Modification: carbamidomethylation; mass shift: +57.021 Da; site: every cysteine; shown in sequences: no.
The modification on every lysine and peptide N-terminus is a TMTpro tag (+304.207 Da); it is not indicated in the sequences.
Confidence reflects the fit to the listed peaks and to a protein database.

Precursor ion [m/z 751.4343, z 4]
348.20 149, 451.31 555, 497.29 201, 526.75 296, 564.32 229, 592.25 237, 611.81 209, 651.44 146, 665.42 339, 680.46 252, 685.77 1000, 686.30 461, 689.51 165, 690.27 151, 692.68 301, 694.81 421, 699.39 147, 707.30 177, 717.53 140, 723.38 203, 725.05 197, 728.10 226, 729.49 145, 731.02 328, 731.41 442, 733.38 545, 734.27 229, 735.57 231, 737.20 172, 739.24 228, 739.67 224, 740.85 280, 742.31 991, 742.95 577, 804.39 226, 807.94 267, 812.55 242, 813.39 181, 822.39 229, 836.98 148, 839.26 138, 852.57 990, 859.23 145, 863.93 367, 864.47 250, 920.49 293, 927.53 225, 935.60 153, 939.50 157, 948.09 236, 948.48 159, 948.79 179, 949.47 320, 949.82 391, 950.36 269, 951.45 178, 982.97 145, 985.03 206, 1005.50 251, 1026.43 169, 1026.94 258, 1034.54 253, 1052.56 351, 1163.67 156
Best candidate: ITESSLVEITEHKDFTLK
Estimated probability: 99%
PTMs: only the fixed ones | Chemical formula: C117[13C]21H227N25[15N]6O41 | Theoretical neutral mass: 3001.7157 Da | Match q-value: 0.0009 | Source protein: Protein SCAF11 (SCAF11, Q99590) | Protein positions: 584-601 | Measured neutral mass: 3001.708 Da | Residues whose order the peaks leave open: I1-S4, S5-L6, E11-K13
Annotated peaks: {"y1": 451.31, "y2": 564.32, "y3": 665.42, "y6(2+) or b10-18(2+)": 680.46, "b10(2+)": 689.51, "b14(3+)": 731.41, "b4": 735.57, "b5-18": 804.39, "y4": 812.55, "b5 or b12(2+)": 822.39, "y9(2+)": 863.93, "y10(2+)": 920.49, "y5": 927.53, "b6": 935.60, "y11(2+)": 985.03, "b7 or y12(2+)": 1034.54, "b8": 1163.67}

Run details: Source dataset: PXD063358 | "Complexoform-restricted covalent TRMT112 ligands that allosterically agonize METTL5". This one is from Homo sapiens. Chemical proteomic (activity-based protein profiling) study of bicyclopyrrolidine acrylamide stereoprobes to find proteins they engage stereoselectively in human cancer cells, leading to a TRMT112 ligand that acts only in the METTL5 complex. These runs are fractions of one TMT multiplex from protein-directed ABPP in Ramos cells pretreated with non-alkyne competitors or DMSO and then with stereomatched alkyne probes. Conditions of this sample: strain: Ramos; material: cells; extract: streptavidin enrichment of probe-labelled proteins (protein-directed ABPP); method: TMT multiplex, MS3, Orbitrap; multiplexed conditions: DMSO or competitors FWG-1A, FWG-1B, FWG-2A, FWG-2B (50 µM, 3 h) followed by alkyne probes FWG-3A, FWG-3B, FWG-4A, FWG-4B (10 µM, 1 h); fraction: 08. Digestion was done with trypsin. The spectra were recorded with CID fragmentation. Fragments were measured at unit resolution, so match them within 0.5 m/z.